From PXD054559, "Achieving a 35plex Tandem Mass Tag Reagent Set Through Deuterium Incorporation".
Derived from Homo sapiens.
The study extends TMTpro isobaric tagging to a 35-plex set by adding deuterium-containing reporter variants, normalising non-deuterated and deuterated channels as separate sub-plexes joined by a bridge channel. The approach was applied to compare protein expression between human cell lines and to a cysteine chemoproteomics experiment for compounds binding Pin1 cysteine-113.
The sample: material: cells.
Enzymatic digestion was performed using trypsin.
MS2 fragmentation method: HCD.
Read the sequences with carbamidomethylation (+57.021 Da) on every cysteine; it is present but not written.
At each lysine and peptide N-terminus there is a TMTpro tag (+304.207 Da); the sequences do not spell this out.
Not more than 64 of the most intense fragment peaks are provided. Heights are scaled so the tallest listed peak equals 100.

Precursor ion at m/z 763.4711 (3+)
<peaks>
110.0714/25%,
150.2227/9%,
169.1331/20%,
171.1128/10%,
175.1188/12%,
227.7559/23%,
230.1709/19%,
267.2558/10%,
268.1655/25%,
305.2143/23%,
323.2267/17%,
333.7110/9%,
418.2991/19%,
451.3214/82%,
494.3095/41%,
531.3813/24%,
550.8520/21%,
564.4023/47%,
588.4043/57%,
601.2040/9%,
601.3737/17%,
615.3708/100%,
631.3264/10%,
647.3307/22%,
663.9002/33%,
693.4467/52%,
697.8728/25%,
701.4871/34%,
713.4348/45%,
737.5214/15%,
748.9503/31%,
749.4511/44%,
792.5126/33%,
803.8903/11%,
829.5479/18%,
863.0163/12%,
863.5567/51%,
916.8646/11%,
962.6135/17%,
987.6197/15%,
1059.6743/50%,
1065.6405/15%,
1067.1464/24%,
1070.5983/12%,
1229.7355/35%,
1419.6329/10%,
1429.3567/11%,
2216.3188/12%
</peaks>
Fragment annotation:
451.32 → y1
564.40 → y2
693.45 → y3
792.51 → y4
863.56 → y5
962.61 → y6
1059.67 → y7
737.52 → b1
987.62 → b3
494.31 → b3++
550.85 → b4++
1229.74 → b5
615.37 → b5++
663.90 → b6++
713.43 → b7++
748.95 → b8++
863.02 → b10++
171.11 → int VA
268.17 → int PVA
305.21 → tag ion
749.45 → b8++ isotope
Assignment: KYSLEPVAVELK
Estimated probability: 99%
Modified residues: only the fixed ones | Molecular formula: C88[13C]21H181N17[15N]6O28 | Mass error: -2.5 ppm | Share of listed intensity explained: 62% | Bonds covered: 10 of 11 | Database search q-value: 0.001 | Protein match: Phosphoglycerate kinase 1 (PGK1, P00558) | Organism: Homo sapiens | Precursor neutral mass: 2287.391 Da